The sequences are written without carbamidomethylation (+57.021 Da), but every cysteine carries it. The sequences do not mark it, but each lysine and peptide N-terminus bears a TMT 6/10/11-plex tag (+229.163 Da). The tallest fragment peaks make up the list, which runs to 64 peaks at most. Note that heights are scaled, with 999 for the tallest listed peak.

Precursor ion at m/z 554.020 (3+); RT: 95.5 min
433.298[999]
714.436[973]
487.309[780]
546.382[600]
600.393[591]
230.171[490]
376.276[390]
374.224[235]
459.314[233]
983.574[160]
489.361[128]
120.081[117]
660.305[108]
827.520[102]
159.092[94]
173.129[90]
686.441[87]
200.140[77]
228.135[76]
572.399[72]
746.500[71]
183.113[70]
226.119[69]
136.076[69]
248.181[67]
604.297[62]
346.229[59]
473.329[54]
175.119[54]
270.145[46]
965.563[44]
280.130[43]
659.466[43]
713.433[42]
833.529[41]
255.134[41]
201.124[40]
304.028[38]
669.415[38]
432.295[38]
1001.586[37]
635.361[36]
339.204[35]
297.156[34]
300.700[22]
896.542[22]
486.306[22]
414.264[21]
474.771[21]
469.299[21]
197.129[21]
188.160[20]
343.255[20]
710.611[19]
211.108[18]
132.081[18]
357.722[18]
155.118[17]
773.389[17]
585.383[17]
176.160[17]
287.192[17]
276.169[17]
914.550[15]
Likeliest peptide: GSIINISSIIGK
Est. probability: 99%
Molecular formula: C69[13C]8H136N16[15N]2O21
Monoisotopic mass: 1659.0337 Da
Explained intensity: 80%
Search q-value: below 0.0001
Source protein: (3R)-3-hydroxyacyl-CoA dehydrogenase (Hsd17b8, P50171)
Organism: Mus musculus
Observed mass: 1659.038 Da
Stretches of unproven order: none
Fragment annotation:
433.298[999] = y2
714.436[973] = b5
487.309[780] = b3
546.382[600] = y3
600.393[591] = b4
230.171[490] = tag ion
376.276[390] = y1
374.224[235] = b2
459.314[233] = a3
983.574[160] = b8-H2O
489.361[128] = n/a
120.081[117] = n/a
660.305[108] = n/a
827.520[102] = b6
159.092[94] = n/a
173.129[90] = int(SI-CO)
686.441[87] = a5
200.140[77] = int(IN-CO)
228.135[76] = int(IN)
572.399[72] = a4
746.500[71] = y5
183.113[70] = int(SI-H2O)
226.119[69] = n/a
136.076[69] = n/a
248.181[67] = n/a
604.297[62] = n/a
346.229[59] = a2
473.329[54] = n/a
175.119[54] = n/a
270.145[46] = n/a
965.563[44] = n/a
280.130[43] = n/a
659.466[43] = y4
713.433[42] = n/a
833.529[41] = y6
255.134[41] = n/a
201.124[40] = int(SI)
304.028[38] = n/a
669.415[38] = n/a
432.295[38] = n/a
1001.586[37] = b8
635.361[36] = n/a
339.204[35] = n/a
297.156[34] = n/a
300.700[22] = n/a
896.542[22] = b7-H2O
486.306[22] = n/a
414.264[21] = n/a
474.771[21] = n/a
469.299[21] = b3-H2O
197.129[21] = n/a
188.160[20] = n/a
343.255[20] = n/a
710.611[19] = n/a
211.108[18] = n/a
132.081[18] = n/a
357.722[18] = n/a
155.118[17] = n/a
773.389[17] = n/a
585.383[17] = n/a
176.160[17] = n/a
287.192[17] = b1
276.169[17] = n/a
914.550[15] = b7

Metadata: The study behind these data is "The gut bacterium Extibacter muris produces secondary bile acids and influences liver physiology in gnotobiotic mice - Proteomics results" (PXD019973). Species: Mus musculus. The sample: material: liver. Proteins were cut into peptides with trypsin. Measurements were performed with Q Exactive HF as the instrument.